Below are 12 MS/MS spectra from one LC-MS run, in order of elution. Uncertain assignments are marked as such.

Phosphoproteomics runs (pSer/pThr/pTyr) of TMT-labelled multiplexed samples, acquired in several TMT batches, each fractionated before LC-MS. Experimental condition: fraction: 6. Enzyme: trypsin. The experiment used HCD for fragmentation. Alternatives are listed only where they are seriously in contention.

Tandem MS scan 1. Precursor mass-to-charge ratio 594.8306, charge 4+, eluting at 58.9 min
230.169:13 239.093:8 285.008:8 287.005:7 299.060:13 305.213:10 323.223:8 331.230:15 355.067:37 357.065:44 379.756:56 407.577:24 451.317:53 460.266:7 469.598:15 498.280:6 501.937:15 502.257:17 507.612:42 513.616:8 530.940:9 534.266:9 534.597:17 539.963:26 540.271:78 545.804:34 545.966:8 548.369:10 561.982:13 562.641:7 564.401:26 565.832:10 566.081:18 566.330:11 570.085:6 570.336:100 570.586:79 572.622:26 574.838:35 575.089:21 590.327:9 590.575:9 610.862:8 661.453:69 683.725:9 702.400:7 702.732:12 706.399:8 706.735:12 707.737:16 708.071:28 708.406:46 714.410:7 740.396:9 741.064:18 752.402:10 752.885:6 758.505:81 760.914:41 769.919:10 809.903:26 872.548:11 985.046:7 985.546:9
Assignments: 451.317 (y_1 +K[TMTpro]) | 564.401 (y_2 +L) | 661.453 (y_3 +P) | 331.230 (y_3 2+) | 758.505 (y_4 +P) | 379.756 (y_4 2+) | 872.548 (y_5 +N) | 752.885 (b_7 2+) | 502.257 (b_7 3+) | 809.903 (b_8 2+ +N) | 540.271 (b_8 3+) | 572.622 (b_9 3+ +P) | 610.862 (b_5-H3PO4 2+) | 760.914 (b_8-H3PO4 2+) | 570.336 (precursor-H3PO4 4+) | 590.327 (precursor-H2O 4+) | 590.575 (precursor-NH3 4+) | 305.213 (cleaved tag) | 570.586 (precursor-H3PO4 4+ isotope)
Sequences that fit:
1) [TMTpro]-EK[TMTpro]RES[Phospho]GENPPLK[TMTpro] (confidence 95%)

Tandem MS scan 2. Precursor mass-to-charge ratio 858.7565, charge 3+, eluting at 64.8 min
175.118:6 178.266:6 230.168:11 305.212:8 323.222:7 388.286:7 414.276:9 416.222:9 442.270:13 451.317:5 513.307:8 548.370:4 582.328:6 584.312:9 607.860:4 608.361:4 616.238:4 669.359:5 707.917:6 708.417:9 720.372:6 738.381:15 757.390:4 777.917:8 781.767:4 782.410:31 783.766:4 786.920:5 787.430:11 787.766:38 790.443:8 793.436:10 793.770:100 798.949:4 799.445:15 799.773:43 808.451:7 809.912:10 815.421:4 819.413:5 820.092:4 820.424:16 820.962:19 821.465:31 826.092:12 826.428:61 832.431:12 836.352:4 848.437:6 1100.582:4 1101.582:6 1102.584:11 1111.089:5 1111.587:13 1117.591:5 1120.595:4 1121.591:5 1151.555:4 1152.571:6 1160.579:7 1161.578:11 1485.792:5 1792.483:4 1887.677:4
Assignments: 175.118 (y_1 +R) | 416.222 (y_4 +PGS) | 584.312 (y_6 +PA) | 782.410 (y_8 +PT) | 607.860 (y_9 2+ +K[TMTpro]) | 707.917 (y_11 2+ +SL) | 820.962 (y_13 2+ +PE) | 442.270 (b_1 +[TMTpro]-H) | 513.307 (b_2 +A) | 582.328 (b_3-H3PO4) | 669.359 (b_4-H3PO4) | 836.352 (b_5-H3PO4) | 414.276 (a_1) | 826.092 (precursor-H3PO4 3+) | 305.212 (cleaved tag) | 608.361 (y_9 2+ isotope) | 708.417 (y_11 2+ isotope) | 821.465 (y_13 2+ isotope)
Sequences that fit:
1) [TMTpro]-HAS[Phospho]SS[Phospho]PESLK[TMTpro]PTPAPGSR (confidence 60%)
2) [TMTpro]-HASS[Phospho]S[Phospho]PESLK[TMTpro]PTPAPGSR (confidence 40%)
The peaks do not settle the modification site.

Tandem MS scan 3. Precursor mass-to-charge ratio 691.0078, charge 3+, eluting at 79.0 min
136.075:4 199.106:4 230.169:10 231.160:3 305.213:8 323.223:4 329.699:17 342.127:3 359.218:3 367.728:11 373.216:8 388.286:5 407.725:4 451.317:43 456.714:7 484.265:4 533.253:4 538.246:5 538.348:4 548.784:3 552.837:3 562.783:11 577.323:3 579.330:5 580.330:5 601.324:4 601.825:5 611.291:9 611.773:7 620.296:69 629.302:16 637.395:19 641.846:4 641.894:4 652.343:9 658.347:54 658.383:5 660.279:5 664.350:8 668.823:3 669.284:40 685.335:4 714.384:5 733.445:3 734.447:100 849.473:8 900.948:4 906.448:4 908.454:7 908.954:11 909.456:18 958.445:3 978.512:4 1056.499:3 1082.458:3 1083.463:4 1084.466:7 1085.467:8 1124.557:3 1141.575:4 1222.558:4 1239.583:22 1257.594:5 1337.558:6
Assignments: 451.317 (y_1 +K[TMTpro]) | 637.395 (y_2 +W) | 734.447 (y_3 +P) | 367.728 (y_3 2+) | 849.473 (y_4 +D) | 978.512 (y_5 +E) | 1141.575 (y_6 +Y) | 231.160 (b_1 2+ +[TMTpro]-R) | 611.773 (b_7 2+) | 1337.558 (b_8 +D) | 669.284 (b_8 2+) | 359.218 (y_3-NH3 2+) | 329.699 (b_3-H3PO4 2+) | 373.216 (b_4-H3PO4 2+) | 456.714 (b_5-H2O 2+) | 538.246 (b_6-H2O 2+) | 1124.557 (b_7-H3PO4) | 562.783 (b_7-H3PO4 2+) | 1239.583 (b_8-H3PO4) | 620.296 (b_8-H3PO4 2+) | 660.279 (b_8-H2O 2+) | 668.823 (b_9-H3PO4 2+) | 658.347 (precursor-H3PO4 3+) | 685.335 (precursor-NH3 3+) | 342.127 (int(EDP)) | 136.075 (Imm-Y) | 305.213 (cleaved tag)
Sequences that fit:
1) [TMTpro]-RQS[Phospho]SSYEDPWK[TMTpro] (confidence 95%)

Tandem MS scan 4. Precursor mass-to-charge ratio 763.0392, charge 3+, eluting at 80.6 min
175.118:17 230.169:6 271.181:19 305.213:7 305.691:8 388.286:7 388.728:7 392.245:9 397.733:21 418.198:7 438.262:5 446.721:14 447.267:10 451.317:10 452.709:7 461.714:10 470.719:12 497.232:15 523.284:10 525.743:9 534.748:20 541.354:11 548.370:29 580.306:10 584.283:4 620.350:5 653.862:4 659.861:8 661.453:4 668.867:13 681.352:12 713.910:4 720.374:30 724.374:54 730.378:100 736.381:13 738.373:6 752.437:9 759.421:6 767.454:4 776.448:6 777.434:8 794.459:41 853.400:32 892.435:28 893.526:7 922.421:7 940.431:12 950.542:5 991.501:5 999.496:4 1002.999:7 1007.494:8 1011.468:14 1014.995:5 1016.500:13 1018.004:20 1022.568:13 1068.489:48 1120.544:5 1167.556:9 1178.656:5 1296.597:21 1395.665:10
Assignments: 175.118 (y_1 +R) | 541.354 (y_4 +PLR) | 271.181 (y_4 2+) | 892.435 (y_7 +PSS[Phospho]) | 446.721 (y_7 2+) | 991.501 (y_8 +V) | 1120.544 (y_9 +E) | 392.245 (b_1 +[TMTpro]-S) | 523.284 (b_2 +M) | 580.306 (b_3 +G) | 681.352 (b_4 +T) | 738.373 (b_5 +G) | 853.400 (b_6 +D) | 940.431 (b_7 +S) | 1011.468 (b_8 +A) | 1068.489 (b_9 +G) | 1167.556 (b_10 +V) | 1296.597 (b_11 +E) | 1395.665 (b_12 +V) | 305.691 (y_5-H3PO4 2+) | 794.459 (y_7-H3PO4) | 397.733 (y_7-H3PO4 2+) | 893.526 (y_8-H3PO4) | 447.267 (y_8-H3PO4 2+) | 1022.568 (y_9-H3PO4) | 1178.656 (y_11-H3PO4) | 668.867 (y_13-H3PO4 2+) | 922.421 (b_7-H2O) | 730.378 (precursor-H3PO4 3+) | 305.213 (cleaved tag)
Sequences that fit:
1) [TMTpro]-SMGTGDSAGVEVPSS[Phospho]PLRR (confidence 65%)

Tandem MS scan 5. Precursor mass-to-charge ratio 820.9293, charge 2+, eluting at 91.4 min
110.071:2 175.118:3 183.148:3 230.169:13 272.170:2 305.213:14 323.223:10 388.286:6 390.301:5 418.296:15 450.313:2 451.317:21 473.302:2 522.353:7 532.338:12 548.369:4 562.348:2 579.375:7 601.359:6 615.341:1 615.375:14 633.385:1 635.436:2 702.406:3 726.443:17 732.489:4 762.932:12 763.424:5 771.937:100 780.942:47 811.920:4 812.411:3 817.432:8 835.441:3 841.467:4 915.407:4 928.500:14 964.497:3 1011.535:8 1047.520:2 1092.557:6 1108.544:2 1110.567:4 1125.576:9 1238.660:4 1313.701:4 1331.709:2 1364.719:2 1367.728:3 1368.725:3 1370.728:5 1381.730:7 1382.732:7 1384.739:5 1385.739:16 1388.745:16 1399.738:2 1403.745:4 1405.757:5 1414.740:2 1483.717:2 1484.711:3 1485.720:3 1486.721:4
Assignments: 451.317 (y_1 +K[TMTpro]) | 579.375 (y_2 +Q) | 726.443 (y_3 +F) | 841.467 (y_4 +D) | 928.500 (y_5 +S) | 418.296 (b_1 +[TMTpro]-L) | 532.338 (b_2 +N) | 915.407 (b_5 +T[Phospho]SD) | 562.348 (y_2-NH3) | 1011.535 (y_6-H3PO4) | 1125.576 (y_7-H3PO4) | 615.375 (b_3-H3PO4) | 702.406 (b_4-H3PO4) | 817.432 (b_5-H3PO4) | 964.497 (b_6-H3PO4) | 1092.557 (b_7-H3PO4) | 390.301 (a_1) | 771.937 (precursor-H3PO4 2+) | 811.920 (precursor-H2O 2+) | 812.411 (precursor-NH3 2+) | 305.213 (cleaved tag)
Sequences that fit:
1) [TMTpro]-LNT[Phospho]SDFQK[TMTpro] (confidence 70%)
2) [TMTpro]-LNTS[Phospho]DFQK[TMTpro] (confidence 25%)
The peaks do not settle the modification site.

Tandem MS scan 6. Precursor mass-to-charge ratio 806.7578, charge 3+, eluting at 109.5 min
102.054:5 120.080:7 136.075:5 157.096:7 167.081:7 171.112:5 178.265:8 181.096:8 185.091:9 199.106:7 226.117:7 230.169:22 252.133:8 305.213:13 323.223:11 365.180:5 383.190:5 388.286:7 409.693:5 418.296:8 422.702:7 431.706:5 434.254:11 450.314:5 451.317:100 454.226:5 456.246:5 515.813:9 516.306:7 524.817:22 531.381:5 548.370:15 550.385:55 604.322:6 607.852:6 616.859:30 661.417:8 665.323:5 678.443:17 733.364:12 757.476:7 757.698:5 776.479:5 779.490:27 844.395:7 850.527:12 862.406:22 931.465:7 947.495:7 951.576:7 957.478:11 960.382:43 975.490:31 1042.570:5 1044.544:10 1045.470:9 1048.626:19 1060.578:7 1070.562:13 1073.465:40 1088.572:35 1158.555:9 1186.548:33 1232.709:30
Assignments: 451.317 (y_1 +K[TMTpro]) | 550.385 (y_2 +V) | 678.443 (y_3 +Q) | 779.490 (y_4 +T) | 850.527 (y_5 +A) | 951.576 (y_6 +T) | 1048.626 (y_7 +P) | 524.817 (y_7 2+) | 1232.709 (y_9 +PS) | 616.859 (y_9 2+) | 434.254 (b_1 +[TMTpro]-E) | 960.382 (b_5) | 1073.465 (b_6 +L) | 1186.548 (b_7 +L) | 661.417 (y_3-NH3) | 515.813 (y_7-H2O 2+) | 516.306 (y_7-NH3 2+) | 607.852 (y_9-H2O 2+) | 604.322 (b_3-H3PO4) | 733.364 (b_4-H3PO4) | 862.406 (b_5-H3PO4) | 975.490 (b_6-H3PO4) | 1088.572 (b_7-H3PO4) | 1045.470 (a_6) | 1158.555 (a_7) | 157.096 (int(PS-CO)) | 167.081 (int(PS-H2O)) | 171.112 (int(PT-CO)) | 181.096 (int(PT-H2O)) | 185.091 (int(PS)) | 199.106 (int(PT)) | 383.190 (int(PSPT)) | 454.226 (int(PSPTA)) | 102.054 (Imm-E) | 305.213 (cleaved tag)
Sequences that fit:
1) [TMTpro]-ETS[Phospho]EELLPSPTATQVK[TMTpro] (confidence 65%)
2) [TMTpro]-ET[Phospho]SEELLPSPTATQVK[TMTpro] (confidence 35%)
The peaks do not settle the modification site.

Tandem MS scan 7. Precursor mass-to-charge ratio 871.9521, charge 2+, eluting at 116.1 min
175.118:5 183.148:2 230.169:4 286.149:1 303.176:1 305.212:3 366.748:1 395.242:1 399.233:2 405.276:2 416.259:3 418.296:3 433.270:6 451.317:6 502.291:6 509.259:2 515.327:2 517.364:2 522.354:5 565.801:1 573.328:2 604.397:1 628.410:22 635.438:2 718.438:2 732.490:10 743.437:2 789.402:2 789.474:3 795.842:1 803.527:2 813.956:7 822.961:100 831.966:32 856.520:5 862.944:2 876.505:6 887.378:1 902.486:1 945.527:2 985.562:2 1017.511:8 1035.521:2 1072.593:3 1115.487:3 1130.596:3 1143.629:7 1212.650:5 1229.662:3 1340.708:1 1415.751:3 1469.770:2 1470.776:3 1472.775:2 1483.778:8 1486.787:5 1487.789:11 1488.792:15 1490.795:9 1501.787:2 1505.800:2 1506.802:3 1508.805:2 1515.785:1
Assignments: 175.118 (y_1 +R) | 303.176 (y_2 +Q) | 416.259 (y_3 +L) | 515.327 (y_4 +V) | 628.410 (y_5 +L) | 743.437 (y_6 +D) | 856.520 (y_7 +L) | 985.562 (y_8 +E) | 1072.593 (y_9 +S) | 1143.629 (y_10 +A) | 433.270 (b_1 +[TMTpro]-Q) | 887.378 (b_5) | 1115.487 (b_7 +LD) | 286.149 (y_2-NH3) | 399.233 (y_3-NH3) | 1212.650 (y_11-H3PO4) | 502.291 (b_2-H3PO4) | 573.328 (b_3-H3PO4) | 789.402 (b_5-H3PO4) | 902.486 (b_6-H3PO4) | 1017.511 (b_7-H3PO4) | 1130.596 (b_8-H3PO4) | 1229.662 (b_9-H3PO4) | 405.276 (a_1) | 822.961 (precursor-H3PO4 2+) | 862.944 (precursor-H2O 2+) | 305.212 (cleaved tag)
Sequences that fit:
1) [TMTpro]-QS[Phospho]ASELDLVLQR (confidence 99%)

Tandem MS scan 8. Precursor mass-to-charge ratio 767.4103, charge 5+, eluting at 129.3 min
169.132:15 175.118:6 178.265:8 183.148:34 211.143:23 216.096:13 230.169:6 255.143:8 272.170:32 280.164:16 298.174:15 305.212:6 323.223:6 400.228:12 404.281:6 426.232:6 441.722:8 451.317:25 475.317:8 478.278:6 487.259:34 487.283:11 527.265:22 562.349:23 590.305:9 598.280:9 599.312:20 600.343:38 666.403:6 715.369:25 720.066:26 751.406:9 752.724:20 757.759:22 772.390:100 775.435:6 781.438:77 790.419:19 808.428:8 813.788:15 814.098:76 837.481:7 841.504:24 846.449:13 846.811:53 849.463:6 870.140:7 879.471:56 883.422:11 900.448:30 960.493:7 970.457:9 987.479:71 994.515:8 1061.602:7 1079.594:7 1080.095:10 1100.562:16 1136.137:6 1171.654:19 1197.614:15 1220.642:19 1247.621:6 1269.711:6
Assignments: 175.118 (y_1 +R) | 272.170 (y_2 +P) | 400.228 (y_3 +Q) | 487.259 (y_4 +S) | 600.343 (y_5 +L) | 715.369 (y_6 +D) | 772.390 (y_7 +G) | 900.448 (y_8 +Q) | 987.479 (y_9 +S) | 1100.562 (y_10 +L) | 1197.614 (y_11 +P) | 599.312 (y_11 2+) | 404.281 (b_1 +[TMTpro]-V) | 475.317 (b_2 +A) | 562.349 (b_3 +S) | 960.493 (b_15 2+) | 752.724 (b_19 3+) | 790.419 (b_20 3+ +L) | 1220.642 (b_21 2+ +A) | 814.098 (b_21 3+) | 846.449 (b_22 3+ +P) | 879.471 (b_23 3+ +V) | 255.143 (y_2-NH3) | 883.422 (y_8-NH3) | 441.722 (y_8-H2O 2+) | 970.457 (y_9-NH3) | 590.305 (y_11-H2O 2+) | 841.504 (b_6-H3PO4) | 1079.594 (b_19-H3PO4 2+) | 1136.137 (b_20-H3PO4 2+) | 1171.654 (b_21-H3PO4 2+) | 1269.711 (b_23-H3PO4 2+) | 183.148 (int(PL-CO)) | 211.143 (int(PL)) | 216.096 (int(SQ)) | 280.164 (int(SPL-H2O)) | 298.174 (int(SPL)) | 426.232 (int(PLSQ)) | 598.280 (int(PLSQGD)) | 305.212 (cleaved tag) | 1080.095 (b_19-H3PO4 2+ isotope)
Sequences that fit:
1) [TMTpro]-VASPLS[Phospho]PTSLTHTSRPPAALAPVPLSQGDLSQPR (confidence 90%)

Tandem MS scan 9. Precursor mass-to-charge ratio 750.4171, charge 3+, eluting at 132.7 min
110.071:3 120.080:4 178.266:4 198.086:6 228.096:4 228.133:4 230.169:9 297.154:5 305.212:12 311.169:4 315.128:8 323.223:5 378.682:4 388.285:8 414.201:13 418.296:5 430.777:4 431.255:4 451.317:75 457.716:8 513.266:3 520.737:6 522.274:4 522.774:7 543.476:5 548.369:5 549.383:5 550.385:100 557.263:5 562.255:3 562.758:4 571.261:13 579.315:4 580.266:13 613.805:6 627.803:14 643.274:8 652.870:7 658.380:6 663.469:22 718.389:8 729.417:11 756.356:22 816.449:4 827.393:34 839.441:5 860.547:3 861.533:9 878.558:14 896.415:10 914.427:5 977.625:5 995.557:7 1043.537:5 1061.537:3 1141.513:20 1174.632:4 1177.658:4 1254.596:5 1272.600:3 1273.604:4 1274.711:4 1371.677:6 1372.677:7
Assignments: 451.317 (y_1 +K[TMTpro]) | 550.385 (y_2 +V) | 663.469 (y_3 +I) | 878.558 (y_5 +QS) | 977.625 (y_6 +V) | 643.274 (b_4) | 756.356 (b_5 +L) | 827.393 (b_6 +A) | 914.427 (b_7 +S) | 1272.600 (b_11) | 1371.677 (b_12 +V) | 860.547 (y_5-H2O) | 861.533 (y_5-NH3) | 430.777 (y_5-H2O 2+) | 431.255 (b_2-H3PO4) | 658.380 (b_5-H3PO4) | 729.417 (b_6-H3PO4) | 816.449 (b_7-H3PO4) | 896.415 (b_7-H2O) | 1141.513 (b_10-H2O) | 1174.632 (b_11-H3PO4) | 1254.596 (b_11-H2O) | 228.133 (int(VQ)) | 305.212 (cleaved tag) | 1273.604 (b_11 isotope) | 1372.677 (b_12 isotope)
Sequences that fit:
1) [TMTpro]-GS[Phospho]GGLASSGTLVQSIVK[TMTpro] (confidence 98%)

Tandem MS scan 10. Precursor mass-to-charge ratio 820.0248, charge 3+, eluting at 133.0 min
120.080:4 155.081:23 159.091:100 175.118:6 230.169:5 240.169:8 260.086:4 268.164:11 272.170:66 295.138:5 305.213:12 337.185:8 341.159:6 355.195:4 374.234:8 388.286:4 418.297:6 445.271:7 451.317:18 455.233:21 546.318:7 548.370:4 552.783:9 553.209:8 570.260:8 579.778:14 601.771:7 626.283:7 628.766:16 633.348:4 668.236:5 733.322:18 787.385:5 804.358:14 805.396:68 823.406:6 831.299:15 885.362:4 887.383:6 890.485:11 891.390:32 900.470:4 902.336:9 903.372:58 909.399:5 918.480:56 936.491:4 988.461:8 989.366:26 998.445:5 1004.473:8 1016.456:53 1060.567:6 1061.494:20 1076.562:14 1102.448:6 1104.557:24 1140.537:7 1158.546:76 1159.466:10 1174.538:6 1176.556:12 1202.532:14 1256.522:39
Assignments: 175.118 (y_1 +R) | 272.170 (y_2 +P) | 553.209 (y_4 +NS[Phospho]) | 668.236 (y_5 +D) | 831.299 (y_6 +Y) | 902.336 (y_7 +A) | 989.366 (y_8 +S) | 1102.448 (y_9 +L) | 1159.466 (y_10 +G) | 1256.522 (y_11 +P) | 628.766 (y_11 2+) | 903.372 (b_6) | 1016.456 (b_7 +I) | 1202.532 (b_8 +W) | 455.233 (y_4-H3PO4) | 570.260 (y_5-H3PO4) | 733.322 (y_6-H3PO4) | 804.358 (y_7-H3PO4) | 891.390 (y_8-H3PO4) | 1004.473 (y_9-H3PO4) | 1061.494 (y_10-H3PO4) | 1158.546 (y_11-H3PO4) | 579.778 (y_11-H3PO4 2+) | 445.271 (b_2-H3PO4) | 546.318 (b_3-H3PO4) | 626.283 (b_3-H2O) | 633.348 (b_4-H3PO4) | 805.396 (b_6-H3PO4) | 885.362 (b_6-H2O) | 918.480 (b_7-H3PO4) | 998.445 (b_7-H2O) | 1104.557 (b_8-H3PO4) | 988.461 (a_7) | 1174.538 (a_8) | 155.081 (int(PG)) | 260.086 (int(SGD)) | 268.164 (int(PGL)) | 341.159 (int(WPG)) | 355.195 (int(PGLS)) | 159.091 (Imm-W) | 305.213 (cleaved tag)
Sequences that fit:
1) [TMTpro]-S[Phospho]ATSGDIWPGLSAYDNS[Phospho]PR (confidence 95%)

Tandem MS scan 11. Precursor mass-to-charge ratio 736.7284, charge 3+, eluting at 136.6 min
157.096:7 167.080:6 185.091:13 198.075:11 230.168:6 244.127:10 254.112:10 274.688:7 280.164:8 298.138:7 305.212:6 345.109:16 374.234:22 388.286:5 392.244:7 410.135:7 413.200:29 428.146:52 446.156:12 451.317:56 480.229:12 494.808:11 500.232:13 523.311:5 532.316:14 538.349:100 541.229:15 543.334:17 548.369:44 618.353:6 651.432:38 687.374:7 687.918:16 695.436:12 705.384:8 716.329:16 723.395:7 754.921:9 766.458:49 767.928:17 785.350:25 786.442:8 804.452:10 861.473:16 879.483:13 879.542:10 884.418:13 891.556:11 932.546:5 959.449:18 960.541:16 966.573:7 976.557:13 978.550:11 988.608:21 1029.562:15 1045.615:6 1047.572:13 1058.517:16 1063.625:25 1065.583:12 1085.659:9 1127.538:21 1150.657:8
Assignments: 451.317 (y_1 +K[TMTpro]) | 538.349 (y_2 +S) | 651.432 (y_3 +L) | 766.458 (y_4 +D) | 879.542 (y_5 +L) | 966.573 (y_6 +S) | 1063.625 (y_7 +P) | 532.316 (y_7 2+) | 1150.657 (y_8 +S) | 716.329 (b_3 +[TMTpro]-S[Phospho]PF) | 959.449 (b_6 +SVG) | 1058.517 (b_7 +V) | 1045.615 (y_7-H2O) | 523.311 (y_7-H2O 2+) | 618.353 (b_3-H3PO4) | 705.384 (b_4-H3PO4) | 785.350 (b_4-H2O) | 804.452 (b_5-H3PO4) | 884.418 (b_5-H2O) | 861.473 (b_6-H3PO4) | 960.541 (b_7-H3PO4) | 1047.572 (b_8-H3PO4) | 1127.538 (b_8-H2O) | 157.096 (int(VG)) | 167.080 (int(SP-H2O)) | 185.091 (int(SP)) | 244.127 (int(SVG)) | 413.200 (int(PSLD)) | 305.212 (cleaved tag)
Sequences that fit:
1) [TMTpro]-S[Phospho]PFSVGVSPSLDLSK[TMTpro] (confidence 90%)

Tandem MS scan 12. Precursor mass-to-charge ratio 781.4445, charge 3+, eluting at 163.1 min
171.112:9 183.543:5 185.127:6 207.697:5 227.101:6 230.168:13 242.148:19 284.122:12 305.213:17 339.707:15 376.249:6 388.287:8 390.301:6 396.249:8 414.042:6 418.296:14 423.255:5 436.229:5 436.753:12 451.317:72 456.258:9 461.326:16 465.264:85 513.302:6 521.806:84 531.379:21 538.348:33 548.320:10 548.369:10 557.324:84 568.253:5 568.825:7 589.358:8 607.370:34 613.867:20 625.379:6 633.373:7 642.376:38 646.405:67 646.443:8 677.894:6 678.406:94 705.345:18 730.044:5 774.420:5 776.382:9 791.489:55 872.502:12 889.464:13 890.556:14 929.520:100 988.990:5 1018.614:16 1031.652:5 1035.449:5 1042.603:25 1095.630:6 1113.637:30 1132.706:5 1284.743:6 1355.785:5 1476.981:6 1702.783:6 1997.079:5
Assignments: 451.317 (y_1 +K[TMTpro]) | 538.348 (y_2 +S) | 705.345 (y_3 +S[Phospho]) | 776.382 (y_4 +A) | 889.464 (y_5 +I) | 418.296 (b_1 +[TMTpro]-I) | 531.379 (b_2 +L) | 646.405 (b_3 +D) | 872.502 (b_5 +PE) | 929.520 (b_6 +G) | 1042.603 (b_7 +L) | 1113.637 (b_8 +A) | 607.370 (y_3-H3PO4) | 678.406 (y_4-H3PO4) | 339.707 (y_4-H3PO4 2+) | 791.489 (y_5-H3PO4) | 396.249 (y_5-H3PO4 2+) | 436.229 (y_5-H2O 2+) | 890.556 (y_6-H3PO4) | 1018.614 (y_8-H3PO4) | 1095.630 (b_8-H2O) | 390.301 (a_1) | 171.112 (int(GL)) | 185.127 (int(LA)) | 227.101 (int(PE)) | 242.148 (int(GLA)) | 284.122 (int(PEG)) | 305.213 (cleaved tag)
Sequences that fit:
1) [TMTpro]-ILDPEGLALGAVIAS[Phospho]SK[TMTpro] (confidence 98%)